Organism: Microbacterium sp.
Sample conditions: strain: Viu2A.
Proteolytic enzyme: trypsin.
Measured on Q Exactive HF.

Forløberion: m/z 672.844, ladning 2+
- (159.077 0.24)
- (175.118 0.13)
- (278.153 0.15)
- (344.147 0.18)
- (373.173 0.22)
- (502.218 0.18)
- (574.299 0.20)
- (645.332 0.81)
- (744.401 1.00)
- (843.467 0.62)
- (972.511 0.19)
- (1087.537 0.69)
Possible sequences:
* TGVDEVVAEQAAR | 99%
Modifications: none | Explained intensity: 97% | Backbone bonds with an ion: 8 of 12 | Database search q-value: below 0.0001 | Precursor neutral mass: 1343.673 Da | Residues whose order the peaks leave open: T1-G2, E9-A12
Peak identities: y7+ (744.401), y6+ (645.332), y10+ (1087.537), y8+ (843.467), b2+ (159.077), b4+ (373.173), y5+ (574.299), y9+ (972.511), internal-VDE (344.147), b5+ (502.218), y1+ (175.118)